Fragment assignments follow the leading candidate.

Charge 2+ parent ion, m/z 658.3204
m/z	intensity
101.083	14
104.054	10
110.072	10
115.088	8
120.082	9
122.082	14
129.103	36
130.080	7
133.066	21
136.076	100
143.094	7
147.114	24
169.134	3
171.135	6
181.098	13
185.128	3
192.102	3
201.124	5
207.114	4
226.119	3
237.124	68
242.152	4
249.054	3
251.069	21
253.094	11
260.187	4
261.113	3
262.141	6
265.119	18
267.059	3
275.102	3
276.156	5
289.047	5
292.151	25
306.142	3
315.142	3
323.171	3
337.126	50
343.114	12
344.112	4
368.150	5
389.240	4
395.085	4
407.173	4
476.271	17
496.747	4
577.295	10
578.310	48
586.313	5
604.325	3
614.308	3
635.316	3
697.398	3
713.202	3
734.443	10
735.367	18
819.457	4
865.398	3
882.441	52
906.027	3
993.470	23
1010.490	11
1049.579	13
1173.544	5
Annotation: 147.114 -> y1; 276.156 -> y2; 389.240 -> y3; 476.271 -> y4; 604.325 -> y5; 735.367 -> y6; 882.441 -> y7; 1010.490 -> y8; 1173.544 -> y9; 306.142 -> b3; 129.103 -> y1-H2O; 586.313 -> y5-H2O; 865.398 -> y7-NH3; 993.470 -> y8-NH3; 496.747 -> y8-H2O++; 115.088 -> a2; 407.173 -> internal-QFM; 104.054 -> immonium M; 120.082 -> immonium F; 136.076 -> immonium Y
Leading candidate: AAYQFMQSLEK (confidence 99%)
Modified residues: none; Elemental formula: C59H90N14O18S; Precursor mass error: -1.2 ppm; Cleavages seen: 9 of 10; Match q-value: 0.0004; Measured neutral mass: 1314.626 Da; Stretches of unproven order: none

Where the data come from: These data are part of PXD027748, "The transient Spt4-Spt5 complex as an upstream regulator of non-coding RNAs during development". This sample is of Paramecium tetraurelia origin. Sample details: material: whole-cell extract; time: beginning of sexual cycle (meiosis); medium: WGP medium, then starved; extract: anti-FLAG immunoprecipitate. Proteolysis: trypsin. MS instrument: Q Exactive.